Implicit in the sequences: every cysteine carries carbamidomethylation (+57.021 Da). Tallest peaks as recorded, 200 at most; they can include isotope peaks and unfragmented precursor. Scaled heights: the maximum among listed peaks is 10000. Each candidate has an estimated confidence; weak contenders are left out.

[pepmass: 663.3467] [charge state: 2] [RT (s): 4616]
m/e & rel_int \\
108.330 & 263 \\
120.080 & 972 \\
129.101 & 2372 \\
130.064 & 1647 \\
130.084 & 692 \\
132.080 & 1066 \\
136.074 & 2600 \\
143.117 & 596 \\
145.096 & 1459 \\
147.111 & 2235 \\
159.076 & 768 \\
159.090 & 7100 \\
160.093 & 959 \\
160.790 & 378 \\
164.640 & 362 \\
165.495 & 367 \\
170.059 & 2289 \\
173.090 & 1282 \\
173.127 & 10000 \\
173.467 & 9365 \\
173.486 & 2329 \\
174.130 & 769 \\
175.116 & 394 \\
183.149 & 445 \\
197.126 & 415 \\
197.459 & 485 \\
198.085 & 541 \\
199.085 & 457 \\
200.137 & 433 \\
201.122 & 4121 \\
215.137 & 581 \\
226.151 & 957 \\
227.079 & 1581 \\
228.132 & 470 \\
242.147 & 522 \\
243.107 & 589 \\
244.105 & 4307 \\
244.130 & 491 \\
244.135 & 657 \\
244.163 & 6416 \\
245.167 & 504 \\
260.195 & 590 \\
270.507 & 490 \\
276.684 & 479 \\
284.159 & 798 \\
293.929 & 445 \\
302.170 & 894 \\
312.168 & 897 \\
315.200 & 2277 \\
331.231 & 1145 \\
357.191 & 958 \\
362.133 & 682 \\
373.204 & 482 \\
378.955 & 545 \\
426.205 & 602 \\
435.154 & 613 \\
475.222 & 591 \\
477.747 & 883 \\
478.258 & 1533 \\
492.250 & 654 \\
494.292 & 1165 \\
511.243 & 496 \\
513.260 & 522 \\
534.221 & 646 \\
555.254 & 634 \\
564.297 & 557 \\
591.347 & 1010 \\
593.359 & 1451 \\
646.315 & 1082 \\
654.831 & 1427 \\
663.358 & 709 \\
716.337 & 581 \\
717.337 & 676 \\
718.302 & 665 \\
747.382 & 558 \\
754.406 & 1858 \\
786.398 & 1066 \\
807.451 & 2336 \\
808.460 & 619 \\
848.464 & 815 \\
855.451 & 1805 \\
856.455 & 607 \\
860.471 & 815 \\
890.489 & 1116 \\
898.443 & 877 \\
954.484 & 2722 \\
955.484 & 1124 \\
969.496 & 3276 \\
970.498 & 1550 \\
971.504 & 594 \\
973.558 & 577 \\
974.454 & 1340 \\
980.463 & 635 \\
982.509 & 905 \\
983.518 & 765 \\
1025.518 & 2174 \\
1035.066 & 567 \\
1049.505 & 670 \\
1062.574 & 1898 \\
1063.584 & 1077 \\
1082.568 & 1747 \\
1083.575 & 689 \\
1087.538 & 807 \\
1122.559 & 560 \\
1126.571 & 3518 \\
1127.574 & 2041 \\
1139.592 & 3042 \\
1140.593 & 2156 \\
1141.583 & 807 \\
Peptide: WGLNTYLYAPK 99%
Modified residues: none; Formula: C65H92N14O16; Matched intensity: 37%; Cleavages seen: 10 of 10; Order not shown by the fragments: none
Fragment matches: 159.090 is imm W | 244.163 is y2 | 244.105 is b2 | 969.496 is y8 | 1139.592 is y10 | 136.074 is imm Y | 129.101 is y1-H2O | 315.200 is y3 | 147.111 is y1 | 1140.593 is y10 M+1 | 754.406 is y6 | 855.451 is y7 | 1082.568 is y9 | 970.498 is y8 M+1 | 478.258 is y4 | 654.831 is parent-NH3^2+ | 591.347 is y5 | 160.093 is imm W M+1 | 357.191 is b3 | 226.151 is y2-H2O | 130.084 is y1-NH3 | 1083.575 is y9 M+1 | 717.337 is b6-H2O | 555.254 is b5-NH3 | 856.455 is y7 M+1 | 971.504 is y8 M+2 | 1122.559 is y10-NH3 | 245.167 is y2 M+1
Looks chimeric with: TVTAM(+15.99)DVVYALK [z=2] - 201.122 is b2 | 260.195 is y2 | 302.170 is b3 | 331.231 is y3 | 373.204 is b4 | 494.292 is y4 | 593.359 is y5 | 807.451 is y7 | 954.484 is y8 | 1025.518 is y9 | 1126.571 is y10

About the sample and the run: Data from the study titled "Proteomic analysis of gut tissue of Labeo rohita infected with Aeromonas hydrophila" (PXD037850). Sample source (organism): Labeo rohita. Conditions of this sample: material: intestine tissue; treatment: vehicle (PBS injection); time: 48 hours post infection. The proteins underwent trypsin digestion. Peptides were fragmented with HCD and the spectra were recorded on Orbitrap Fusion.